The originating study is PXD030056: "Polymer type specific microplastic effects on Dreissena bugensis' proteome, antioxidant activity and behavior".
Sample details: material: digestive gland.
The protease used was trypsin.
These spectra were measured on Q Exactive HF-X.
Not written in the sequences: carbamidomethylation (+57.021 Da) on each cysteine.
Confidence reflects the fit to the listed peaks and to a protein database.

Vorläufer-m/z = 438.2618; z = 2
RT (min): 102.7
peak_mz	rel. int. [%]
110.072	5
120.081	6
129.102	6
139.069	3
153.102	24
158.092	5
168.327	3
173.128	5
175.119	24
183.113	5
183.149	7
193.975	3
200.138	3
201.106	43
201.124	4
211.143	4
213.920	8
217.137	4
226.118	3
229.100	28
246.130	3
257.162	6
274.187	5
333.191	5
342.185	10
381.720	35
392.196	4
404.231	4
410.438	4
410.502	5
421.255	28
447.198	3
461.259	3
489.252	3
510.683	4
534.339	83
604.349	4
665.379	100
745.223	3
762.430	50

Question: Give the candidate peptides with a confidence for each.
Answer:
#1 IPMLFVR	0.99

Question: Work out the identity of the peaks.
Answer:
175.119 → y1 +R
274.187 → y2 +V
421.255 → y3 +F
534.339 → y4 +L
665.379 → y5 +M
333.191 → y5(2+)
762.430 → y6 +P
381.720 → y6(2+)
211.143 → b2 +IP
342.185 → b3 +M
158.092 → y1-NH3
257.162 → y2-NH3
404.231 → y3-NH3
183.149 → a2
201.106 → PM-CO internal
229.100 → PM internal
489.252 → PMLF internal
120.081 → imm F

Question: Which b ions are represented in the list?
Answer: b2 and b3.

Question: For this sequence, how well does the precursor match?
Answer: The deviation from the calculated m/z of 438.2622 is -1.0 ppm.

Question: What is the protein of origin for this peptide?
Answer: U6 snRNA-associated Sm-like protein LSm3 (LSM3, A0A9D4MQL5, Dreissena polymorpha), residues 82 to 88.

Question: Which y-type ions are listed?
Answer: y1, y2, y3, y4, y5 and y6.